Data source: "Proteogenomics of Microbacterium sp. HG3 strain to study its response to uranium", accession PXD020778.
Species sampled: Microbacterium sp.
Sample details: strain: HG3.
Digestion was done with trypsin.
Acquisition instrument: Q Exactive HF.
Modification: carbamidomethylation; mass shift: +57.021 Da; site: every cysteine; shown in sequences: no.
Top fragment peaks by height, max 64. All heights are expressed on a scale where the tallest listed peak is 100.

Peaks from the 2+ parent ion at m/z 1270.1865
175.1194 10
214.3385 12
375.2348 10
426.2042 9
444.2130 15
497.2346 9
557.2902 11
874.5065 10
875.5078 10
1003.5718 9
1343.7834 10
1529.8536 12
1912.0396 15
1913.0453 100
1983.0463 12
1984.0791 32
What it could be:
1. DLGSAIAPQSAWNLIQGVETLSLR: very likely
Modified residues: none
Formula: C112H183N31O36
Mass error: +5.6 ppm
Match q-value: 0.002
Observed mass: 2538.358 Da
Order not shown by the fragments: D1-A5, P8-Q16, G17-L21, S22-L23
Peaks accounted for:
- 175.1194: y_1+
- 375.2348: y_3+
- 426.2042: b_5-H2O+
- 444.2130: b_5+
- 557.2902: b_6+
- 874.5065: y_8+
- 875.5078: y_8+ isotope
- 1912.0396: y_17+
- 1983.0463: y_18+